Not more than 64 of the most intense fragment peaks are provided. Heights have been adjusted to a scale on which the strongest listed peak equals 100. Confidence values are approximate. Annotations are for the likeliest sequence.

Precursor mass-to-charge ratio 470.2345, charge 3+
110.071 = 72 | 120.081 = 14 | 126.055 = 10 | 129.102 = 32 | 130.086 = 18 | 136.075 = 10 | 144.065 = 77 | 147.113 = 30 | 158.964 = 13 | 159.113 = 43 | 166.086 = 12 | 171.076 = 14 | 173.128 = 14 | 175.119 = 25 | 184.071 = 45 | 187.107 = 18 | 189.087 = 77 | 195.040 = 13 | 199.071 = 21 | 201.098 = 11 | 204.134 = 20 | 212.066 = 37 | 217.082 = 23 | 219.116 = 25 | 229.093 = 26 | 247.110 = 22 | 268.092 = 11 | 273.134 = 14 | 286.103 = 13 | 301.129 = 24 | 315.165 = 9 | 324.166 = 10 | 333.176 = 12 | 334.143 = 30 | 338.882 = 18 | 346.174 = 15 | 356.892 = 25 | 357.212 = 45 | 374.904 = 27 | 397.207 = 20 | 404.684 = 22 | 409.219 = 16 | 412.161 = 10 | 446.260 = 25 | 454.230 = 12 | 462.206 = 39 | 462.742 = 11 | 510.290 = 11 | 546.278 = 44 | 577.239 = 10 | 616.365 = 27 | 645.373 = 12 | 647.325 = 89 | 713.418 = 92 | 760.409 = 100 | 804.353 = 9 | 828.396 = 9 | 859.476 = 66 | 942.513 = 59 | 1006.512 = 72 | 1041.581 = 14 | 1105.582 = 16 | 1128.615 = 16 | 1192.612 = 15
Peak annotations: 760.409 = y_6 | 647.325 = y_5 | 189.087 = a_2 | 1006.512 = y_8 | 110.071 = immonium H | 859.476 = y_7 | 942.513 = y_8-CH4SO | 546.278 = y_4 | 334.143 = int. SVM(ox) | 175.119 = y_1 | 217.082 = b_2 | 199.071 = b_2-H2O | 1105.582 = y_9 | 1128.615 = y_10-CH4SO | 409.219 = y_3 | 1192.612 = y_10 | 1041.581 = y_9-CH4SO | 286.103 = b_3-H2O | 324.166 = y_5 2+ | 136.075 = immonium Y | 315.165 = y_5-H2O 2+
Peptide: DTSVM(ox)VITHYAR - 99%
Calculated mass: 1407.6816 Da
Precursor error: +0.0 ppm
Share of listed intensity explained: 45%
Cleavages seen: 9 of 11
Protein's organism: Candidatus Nitrosocaldus
Observed mass: 1407.682 Da

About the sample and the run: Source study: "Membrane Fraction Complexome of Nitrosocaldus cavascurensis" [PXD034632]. organism=Candidatus Nitrosocaldus cavascurensis. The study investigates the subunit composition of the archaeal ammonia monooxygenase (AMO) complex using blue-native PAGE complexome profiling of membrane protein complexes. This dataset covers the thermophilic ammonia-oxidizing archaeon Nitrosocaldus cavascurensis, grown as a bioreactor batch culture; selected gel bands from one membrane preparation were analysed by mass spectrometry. The sample: material: cell membrane fraction; medium: freshwater medium with 1 mM ammonium chloride and 1 mM pyruvate; setting: bioreactor batch culture at 68 °C, pH 7.0; extract: n-dodecyl-beta-D-maltoside solubilized membrane proteins, blue-native PAGE gel bands. The enzyme used for digestion was trypsin. Acquired on Q Exactive HF. Note that fragments of known charge are reported as if singly charged.